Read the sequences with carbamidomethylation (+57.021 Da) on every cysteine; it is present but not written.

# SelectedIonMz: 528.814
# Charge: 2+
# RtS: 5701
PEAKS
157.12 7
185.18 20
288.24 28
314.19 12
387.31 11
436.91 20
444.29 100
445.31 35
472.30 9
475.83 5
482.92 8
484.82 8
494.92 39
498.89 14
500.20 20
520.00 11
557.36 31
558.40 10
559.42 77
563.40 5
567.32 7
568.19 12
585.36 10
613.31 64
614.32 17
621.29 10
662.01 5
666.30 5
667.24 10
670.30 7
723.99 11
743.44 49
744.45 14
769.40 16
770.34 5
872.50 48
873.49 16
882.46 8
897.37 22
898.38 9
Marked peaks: 185.18 (b2); 288.24 (y2); 314.19 (y7-18^2); 387.31 (y3); 436.91 (y9^2); 444.29 (y4); 445.31 (y4 iso1); 520.00 (prec-18^2); 585.36 (a7); 613.31 (b7); 614.32 (b7 iso1); 670.30 (b8); 769.40 (b9); 770.34 (b9 iso1); 872.50 (y9); 873.49 (y9 iso1); 882.46 (b10)
Peptide: ALLNSGGGVIR
How sure: 70%
Other candidates: KELQNGVIR (prob. 25%)
More than one sequence is compatible with the scan.
Neutral mass: 1055.613 Da

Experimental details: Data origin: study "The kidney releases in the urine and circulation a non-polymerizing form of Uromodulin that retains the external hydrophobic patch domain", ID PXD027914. The sample analysed here came from Homo sapiens. Experimental condition: method: Orbitrap Fusion Lumos, trypsin digest, CID. Cleaved with trypsin. MS/MS fragmentation: CID. Fragment tolerance: 0.5 m/z.